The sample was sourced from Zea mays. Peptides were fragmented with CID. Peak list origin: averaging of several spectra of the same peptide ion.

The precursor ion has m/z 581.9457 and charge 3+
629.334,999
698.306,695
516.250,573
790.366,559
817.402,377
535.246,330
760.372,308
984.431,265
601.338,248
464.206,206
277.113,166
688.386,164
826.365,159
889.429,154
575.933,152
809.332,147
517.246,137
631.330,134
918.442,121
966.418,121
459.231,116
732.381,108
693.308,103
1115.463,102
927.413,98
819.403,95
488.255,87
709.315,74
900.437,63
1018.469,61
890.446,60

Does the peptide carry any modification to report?
No, nothing to report.

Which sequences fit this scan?
1) REMVIMGTQYAGEMK (prob. 0.99)

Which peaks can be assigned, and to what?
  464.206 y4
  488.255 a4
  516.250 b4
  517.246 b4 13C
  535.246 y5
  575.933 precursor-H2O 3+
  601.338 a5
  629.334 b5
  698.306 y6
  732.381 a6
  760.372 b6
  809.332 y7-NH3
  817.402 b7
  826.365 y7
  890.446 a8
  900.437 b8-H2O
  918.442 b8
  927.413 y8
  966.418 y9-H2O
  984.431 y9
  1115.463 y10

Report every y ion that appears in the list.
y4, y5, y6, y7, y8, y9 and y10.